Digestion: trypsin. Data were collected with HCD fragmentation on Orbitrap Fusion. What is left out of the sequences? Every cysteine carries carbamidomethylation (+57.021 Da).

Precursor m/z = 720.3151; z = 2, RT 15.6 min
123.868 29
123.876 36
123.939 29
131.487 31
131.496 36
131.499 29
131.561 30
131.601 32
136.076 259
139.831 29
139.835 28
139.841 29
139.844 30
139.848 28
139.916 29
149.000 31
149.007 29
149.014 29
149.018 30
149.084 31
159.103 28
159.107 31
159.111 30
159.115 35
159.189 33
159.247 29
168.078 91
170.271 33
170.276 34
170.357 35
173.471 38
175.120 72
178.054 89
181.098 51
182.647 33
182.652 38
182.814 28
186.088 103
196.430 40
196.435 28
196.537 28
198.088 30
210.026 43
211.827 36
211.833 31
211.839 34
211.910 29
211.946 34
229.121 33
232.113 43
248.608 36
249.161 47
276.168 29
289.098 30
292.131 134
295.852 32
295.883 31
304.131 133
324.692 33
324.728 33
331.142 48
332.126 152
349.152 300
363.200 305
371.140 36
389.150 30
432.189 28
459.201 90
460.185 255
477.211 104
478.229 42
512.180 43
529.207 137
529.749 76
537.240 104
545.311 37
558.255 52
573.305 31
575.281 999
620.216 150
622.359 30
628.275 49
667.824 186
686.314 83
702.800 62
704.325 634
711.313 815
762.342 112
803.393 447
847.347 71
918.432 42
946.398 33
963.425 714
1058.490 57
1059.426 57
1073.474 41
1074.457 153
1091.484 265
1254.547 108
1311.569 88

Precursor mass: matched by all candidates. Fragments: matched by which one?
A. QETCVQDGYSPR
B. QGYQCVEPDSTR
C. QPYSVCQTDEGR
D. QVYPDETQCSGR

QGYQCVEPDSTR, choice B.

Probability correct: 0.99
Fragment ions:
136.08 → immonium Y
168.08 → b2-H2O
175.12 → y1
186.09 → b2
229.12 → internal-VE
276.17 → y2
289.10 → internal-QC
292.13 → internal-YQ
331.14 → b3-H2O
332.13 → b3-NH3
349.15 → b3
363.20 → y3
371.14 → internal-CVE-H2O
389.15 → internal-CVE
459.20 → b4-H2O
460.19 → b4-NH3
477.21 → b4
478.23 → y4
537.24 → y9-H2O++
558.26 → y5-NH3
575.28 → y5
620.22 → b5-NH3
686.31 → y6-H2O
704.33 → y6
711.31 → p-H2O++
803.39 → y7
847.35 → b7-H2O
946.40 → y8-NH3
963.43 → y8
1059.43 → b9-H2O
1073.47 → y9-H2O
1074.46 → y9-NH3
1091.48 → y9
1254.55 → y10
1311.57 → y11